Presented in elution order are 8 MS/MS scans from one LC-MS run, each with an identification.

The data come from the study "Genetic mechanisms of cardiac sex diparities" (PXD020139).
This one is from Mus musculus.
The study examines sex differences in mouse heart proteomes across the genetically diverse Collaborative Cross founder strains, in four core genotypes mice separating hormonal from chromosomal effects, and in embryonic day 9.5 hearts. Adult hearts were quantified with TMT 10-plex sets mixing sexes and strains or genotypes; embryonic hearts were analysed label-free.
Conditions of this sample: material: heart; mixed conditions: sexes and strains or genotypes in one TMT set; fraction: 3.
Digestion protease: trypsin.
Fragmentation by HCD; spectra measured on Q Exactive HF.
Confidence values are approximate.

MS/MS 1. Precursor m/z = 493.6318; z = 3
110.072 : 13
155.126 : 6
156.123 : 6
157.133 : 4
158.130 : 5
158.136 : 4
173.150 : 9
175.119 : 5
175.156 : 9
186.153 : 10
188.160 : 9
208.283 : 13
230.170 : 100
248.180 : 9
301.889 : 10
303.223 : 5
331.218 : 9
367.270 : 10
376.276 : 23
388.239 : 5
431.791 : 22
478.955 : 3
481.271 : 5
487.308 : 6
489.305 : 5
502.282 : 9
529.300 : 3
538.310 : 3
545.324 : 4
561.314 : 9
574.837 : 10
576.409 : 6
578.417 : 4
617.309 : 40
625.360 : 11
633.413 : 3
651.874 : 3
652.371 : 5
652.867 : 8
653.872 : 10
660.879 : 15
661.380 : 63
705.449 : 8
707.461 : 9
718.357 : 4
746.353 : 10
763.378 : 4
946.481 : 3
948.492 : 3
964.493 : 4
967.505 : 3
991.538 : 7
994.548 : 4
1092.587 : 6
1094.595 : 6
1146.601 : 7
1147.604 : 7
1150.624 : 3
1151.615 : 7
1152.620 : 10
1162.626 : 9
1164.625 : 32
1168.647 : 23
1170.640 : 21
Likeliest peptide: [+229.1629]-TGNDEK[+229.1629]K[+229.1629] - 99%
Annotation: 376.276 is y1 | 367.270 is y2²⁺ | 431.791 is y3²⁺ | 489.305 is y4²⁺ | 574.837 is y6²⁺ | 331.218 is b1 | 388.239 is b2 | 502.282 is b3 | 617.309 is b4 | 746.353 is b5 | 303.223 is a1 | 718.357 is a5 | 230.170 is tag ion

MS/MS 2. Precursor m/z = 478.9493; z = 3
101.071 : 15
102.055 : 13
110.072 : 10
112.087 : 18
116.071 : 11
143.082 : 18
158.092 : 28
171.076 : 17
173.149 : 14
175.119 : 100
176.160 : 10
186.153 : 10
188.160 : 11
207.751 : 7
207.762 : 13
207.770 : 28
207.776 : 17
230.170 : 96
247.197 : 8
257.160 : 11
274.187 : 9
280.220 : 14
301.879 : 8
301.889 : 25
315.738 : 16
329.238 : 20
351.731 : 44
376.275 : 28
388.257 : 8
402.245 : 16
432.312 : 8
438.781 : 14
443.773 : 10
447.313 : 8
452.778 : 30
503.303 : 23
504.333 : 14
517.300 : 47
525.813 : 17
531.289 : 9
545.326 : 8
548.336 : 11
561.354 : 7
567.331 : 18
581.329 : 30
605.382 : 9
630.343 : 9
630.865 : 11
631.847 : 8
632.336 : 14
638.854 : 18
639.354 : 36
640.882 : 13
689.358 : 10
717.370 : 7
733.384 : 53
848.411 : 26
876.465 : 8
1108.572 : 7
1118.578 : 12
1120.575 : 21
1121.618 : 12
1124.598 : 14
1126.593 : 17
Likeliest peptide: [+229.1629]-K[+229.1629]DTTEQVR - 99%
Annotation: 175.119 is y1 | 274.187 is y2 | 402.245 is y3 | 531.289 is y4 | 632.336 is y5 | 733.384 is y6 | 848.411 is y7 | 351.731 is b2²⁺ | 452.778 is b4²⁺ | 517.300 is b5²⁺ | 581.329 is b6²⁺ | 630.865 is b7²⁺ | 158.092 is y1-NH3 | 257.160 is y2-NH3 | 443.773 is b4-H2O²⁺ | 101.071 is Imm-Q | 102.055 is Imm-E | 112.087 is Imm-R-NH3 | 230.170 is tag ion

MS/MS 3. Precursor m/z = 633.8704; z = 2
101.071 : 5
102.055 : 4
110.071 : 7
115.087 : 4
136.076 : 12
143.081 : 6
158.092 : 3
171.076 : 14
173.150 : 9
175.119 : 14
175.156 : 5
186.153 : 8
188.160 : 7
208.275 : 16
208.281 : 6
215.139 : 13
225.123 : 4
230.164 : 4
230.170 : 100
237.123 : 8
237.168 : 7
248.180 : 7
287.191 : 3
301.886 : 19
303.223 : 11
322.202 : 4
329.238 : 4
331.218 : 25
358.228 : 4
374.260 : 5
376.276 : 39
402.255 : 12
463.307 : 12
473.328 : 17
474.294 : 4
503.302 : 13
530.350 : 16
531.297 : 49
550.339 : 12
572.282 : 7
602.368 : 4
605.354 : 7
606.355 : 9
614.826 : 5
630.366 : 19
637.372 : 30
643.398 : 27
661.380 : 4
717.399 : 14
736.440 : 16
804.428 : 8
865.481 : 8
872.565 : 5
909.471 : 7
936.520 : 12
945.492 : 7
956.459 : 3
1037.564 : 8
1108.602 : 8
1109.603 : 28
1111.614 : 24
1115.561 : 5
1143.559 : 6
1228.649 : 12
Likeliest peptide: [+229.1629]-TAEVSSSK[+229.1629] - 99%
Annotation: 376.276 is y1 | 463.307 is y2 | 550.339 is y3 | 637.372 is y4 | 736.440 is y5 | 865.481 is y6 | 936.520 is y7 | 331.218 is b1 | 402.255 is b2 | 531.297 is b3 | 630.366 is b4 | 717.399 is b5 | 804.428 is b6 | 303.223 is a1 | 374.260 is a2 | 503.302 is a3 | 602.368 is a4 | 102.055 is Imm-E | 230.170 is tag ion

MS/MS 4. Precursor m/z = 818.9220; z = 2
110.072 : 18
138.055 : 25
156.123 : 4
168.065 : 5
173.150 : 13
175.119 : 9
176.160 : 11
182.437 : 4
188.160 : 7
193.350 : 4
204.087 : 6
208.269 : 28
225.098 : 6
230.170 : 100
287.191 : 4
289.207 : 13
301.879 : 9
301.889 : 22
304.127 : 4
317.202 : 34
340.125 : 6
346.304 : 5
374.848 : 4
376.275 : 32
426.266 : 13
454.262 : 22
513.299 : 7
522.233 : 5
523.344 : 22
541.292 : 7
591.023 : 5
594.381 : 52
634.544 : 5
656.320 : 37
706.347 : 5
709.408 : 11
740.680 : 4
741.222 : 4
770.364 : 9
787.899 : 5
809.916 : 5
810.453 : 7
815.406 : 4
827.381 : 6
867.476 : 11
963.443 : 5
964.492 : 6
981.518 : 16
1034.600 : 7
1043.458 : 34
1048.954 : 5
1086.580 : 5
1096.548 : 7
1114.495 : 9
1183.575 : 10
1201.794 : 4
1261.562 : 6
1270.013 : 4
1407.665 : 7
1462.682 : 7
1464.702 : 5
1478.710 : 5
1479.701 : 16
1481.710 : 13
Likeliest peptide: [+229.1629]-SHSDNGTDAFK[+229.1629] - 99%
Annotation: 376.275 is y1 | 523.344 is y2 | 594.381 is y3 | 709.408 is y4 | 810.453 is y5 | 867.476 is y6 | 981.518 is y7 | 1096.548 is y8 | 1183.575 is y9 | 317.202 is b1 | 454.262 is b2 | 541.292 is b3 | 656.320 is b4 | 770.364 is b5 | 827.381 is b6 | 1043.458 is b8 | 522.233 is b8²⁺ | 1114.495 is b9 | 1261.562 is b10 | 964.492 is y7-NH3 | 289.207 is a1 | 426.266 is a2 | 513.299 is a3 | 809.916 is precursor-H2O²⁺ | 225.098 is int. HS | 340.125 is int. HSD | 110.072 is Imm-H | 230.170 is tag ion

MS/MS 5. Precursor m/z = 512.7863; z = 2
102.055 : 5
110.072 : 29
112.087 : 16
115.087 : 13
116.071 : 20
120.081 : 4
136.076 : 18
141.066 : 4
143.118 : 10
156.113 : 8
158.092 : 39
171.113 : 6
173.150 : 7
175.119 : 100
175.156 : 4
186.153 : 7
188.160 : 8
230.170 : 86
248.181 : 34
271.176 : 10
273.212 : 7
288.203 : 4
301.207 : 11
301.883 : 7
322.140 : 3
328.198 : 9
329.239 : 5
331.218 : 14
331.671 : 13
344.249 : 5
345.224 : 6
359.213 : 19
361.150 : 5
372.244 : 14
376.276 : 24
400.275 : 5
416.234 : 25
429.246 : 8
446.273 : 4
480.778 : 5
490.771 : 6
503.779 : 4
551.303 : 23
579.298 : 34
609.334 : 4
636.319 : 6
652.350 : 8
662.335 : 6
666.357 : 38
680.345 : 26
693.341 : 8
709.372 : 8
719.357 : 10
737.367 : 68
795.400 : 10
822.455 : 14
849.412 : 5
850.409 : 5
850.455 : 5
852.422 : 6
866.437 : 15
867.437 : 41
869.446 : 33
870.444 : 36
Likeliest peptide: [+229.1629]-EGYTGLR - 99%
Annotation: 175.119 is y1 | 288.203 is y2 | 345.224 is y3 | 446.273 is y4 | 609.334 is y5 | 666.357 is y6 | 359.213 is b1 | 416.234 is b2 | 579.298 is b3 | 680.345 is b4 | 737.367 is b5 | 850.455 is b6 | 158.092 is y1-NH3 | 271.176 is y2-NH3 | 328.198 is y3-NH3 | 429.246 is y4-NH3 | 662.335 is b4-H2O | 719.357 is b5-H2O | 331.218 is a1 | 551.303 is a3 | 652.350 is a4 | 709.372 is a5 | 822.455 is a6 | 503.779 is precursor-H2O²⁺ | 143.118 is int. GL-CO | 171.113 is int. GL | 322.140 is int. GYT | 102.055 is Imm-E | 112.087 is Imm-R-NH3 | 136.076 is Imm-Y | 230.170 is tag ion

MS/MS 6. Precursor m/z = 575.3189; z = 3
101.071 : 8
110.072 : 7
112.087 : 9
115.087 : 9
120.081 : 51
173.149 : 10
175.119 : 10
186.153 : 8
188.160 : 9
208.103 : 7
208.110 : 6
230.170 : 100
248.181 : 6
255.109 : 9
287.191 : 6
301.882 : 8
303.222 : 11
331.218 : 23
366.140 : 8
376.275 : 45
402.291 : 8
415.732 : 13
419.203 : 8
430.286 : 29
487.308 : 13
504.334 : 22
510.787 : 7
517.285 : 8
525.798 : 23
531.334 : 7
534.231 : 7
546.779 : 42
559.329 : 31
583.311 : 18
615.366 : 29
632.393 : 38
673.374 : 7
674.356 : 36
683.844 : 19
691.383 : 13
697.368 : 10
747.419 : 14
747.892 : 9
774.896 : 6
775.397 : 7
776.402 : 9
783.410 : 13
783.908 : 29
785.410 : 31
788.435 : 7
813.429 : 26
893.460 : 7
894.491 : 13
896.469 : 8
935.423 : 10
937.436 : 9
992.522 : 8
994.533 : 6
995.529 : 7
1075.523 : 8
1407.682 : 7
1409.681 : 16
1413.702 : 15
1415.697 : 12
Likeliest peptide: [+229.1629]-TVEDRFDQQK[+229.1629] - 99%
Annotation: 376.275 is y1 | 504.334 is y2 | 632.393 is y3 | 747.419 is y4 | 894.491 is y5 | 525.798 is y6²⁺ | 583.311 is y7²⁺ | 697.368 is y9²⁺ | 331.218 is b1 | 430.286 is b2 | 559.329 is b3 | 674.356 is b4 | 415.732 is b5²⁺ | 546.779 is b7²⁺ | 487.308 is y2-NH3 | 615.366 is y3-NH3 | 517.285 is y6-NH3²⁺ | 813.429 is b5-NH3 | 1075.523 is b7-NH3 | 303.222 is a1 | 402.291 is a2 | 531.334 is a3 | 419.203 is int. DRF | 534.231 is int. DRFD | 101.071 is Imm-Q | 112.087 is Imm-R-NH3 | 120.081 is Imm-F | 230.170 is tag ion

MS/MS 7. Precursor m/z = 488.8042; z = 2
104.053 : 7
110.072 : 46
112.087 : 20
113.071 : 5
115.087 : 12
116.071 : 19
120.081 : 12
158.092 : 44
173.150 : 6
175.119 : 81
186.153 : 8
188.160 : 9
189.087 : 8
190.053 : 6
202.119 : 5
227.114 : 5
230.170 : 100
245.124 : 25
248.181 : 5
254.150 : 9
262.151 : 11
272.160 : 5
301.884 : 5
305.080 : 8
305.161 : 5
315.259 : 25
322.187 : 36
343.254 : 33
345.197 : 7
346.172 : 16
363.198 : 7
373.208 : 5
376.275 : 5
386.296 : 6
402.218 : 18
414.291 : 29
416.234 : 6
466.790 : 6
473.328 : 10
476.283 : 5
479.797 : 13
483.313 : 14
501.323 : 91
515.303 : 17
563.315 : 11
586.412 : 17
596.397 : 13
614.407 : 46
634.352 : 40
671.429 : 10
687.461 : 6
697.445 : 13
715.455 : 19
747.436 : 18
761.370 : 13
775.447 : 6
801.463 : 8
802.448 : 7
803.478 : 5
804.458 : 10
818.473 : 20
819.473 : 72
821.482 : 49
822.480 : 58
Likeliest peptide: [+229.1629]-LASLTSR - 99%
Annotation: 175.119 is y1 | 262.151 is y2 | 363.198 is y3 | 476.283 is y4 | 563.315 is y5 | 634.352 is y6 | 343.254 is b1 | 414.291 is b2 | 501.323 is b3 | 614.407 is b4 | 715.455 is b5 | 158.092 is y1-NH3 | 245.124 is y2-NH3 | 346.172 is y3-NH3 | 483.313 is b3-H2O | 596.397 is b4-H2O | 697.445 is b5-H2O | 315.259 is a1 | 386.296 is a2 | 473.328 is a3 | 586.412 is a4 | 687.461 is a5 | 479.797 is precursor-H2O²⁺ | 189.087 is int. TS | 254.150 is int. ASL-H2O | 272.160 is int. ASL | 373.208 is int. ASLT | 112.087 is Imm-R-NH3 | 230.170 is tag ion

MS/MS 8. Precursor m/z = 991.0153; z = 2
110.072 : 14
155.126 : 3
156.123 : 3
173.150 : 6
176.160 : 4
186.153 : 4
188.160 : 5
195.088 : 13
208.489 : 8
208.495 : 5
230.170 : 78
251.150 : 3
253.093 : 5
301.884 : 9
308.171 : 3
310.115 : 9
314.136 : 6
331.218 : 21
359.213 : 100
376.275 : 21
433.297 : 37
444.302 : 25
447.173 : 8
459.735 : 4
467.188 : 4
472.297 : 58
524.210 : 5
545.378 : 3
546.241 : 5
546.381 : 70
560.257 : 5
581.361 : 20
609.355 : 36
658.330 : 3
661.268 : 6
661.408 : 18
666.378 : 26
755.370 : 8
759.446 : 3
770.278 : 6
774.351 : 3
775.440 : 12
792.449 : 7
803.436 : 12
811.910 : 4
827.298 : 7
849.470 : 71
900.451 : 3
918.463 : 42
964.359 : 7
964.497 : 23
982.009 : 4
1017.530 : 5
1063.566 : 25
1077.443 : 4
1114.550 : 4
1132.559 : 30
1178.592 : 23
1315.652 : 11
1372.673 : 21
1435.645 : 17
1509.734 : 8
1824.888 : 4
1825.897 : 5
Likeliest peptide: [+229.1629]-EIHGHDVDGMDLGK[+229.1629] - 99%
Annotation: 376.275 is y1 | 433.297 is y2 | 546.381 is y3 | 661.408 is y4 | 792.449 is y5 | 849.470 is y6 | 964.497 is y7 | 1063.566 is y8 | 1178.592 is y9 | 1315.652 is y10 | 658.330 is y10²⁺ | 1372.673 is y11 | 1509.734 is y12 | 755.370 is y12²⁺ | 811.910 is y13²⁺ | 359.213 is b1 | 472.297 is b2 | 609.355 is b3 | 666.378 is b4 | 803.436 is b5 | 918.463 is b6 | 1017.530 is b7 | 1132.559 is b8 | 1435.645 is b11 | 900.451 is b6-H2O | 1114.550 is b8-H2O | 331.218 is a1 | 444.302 is a2 | 581.361 is a3 | 775.440 is a5 | 982.009 is precursor-H2O²⁺ | 195.088 is int. HG | 251.150 is int. IH | 253.093 is int. HD | 308.171 is int. IHG | 310.115 is int. GHD | 447.173 is int. HGHD | 467.188 is int. HDVD | 110.072 is Imm-H | 230.170 is tag ion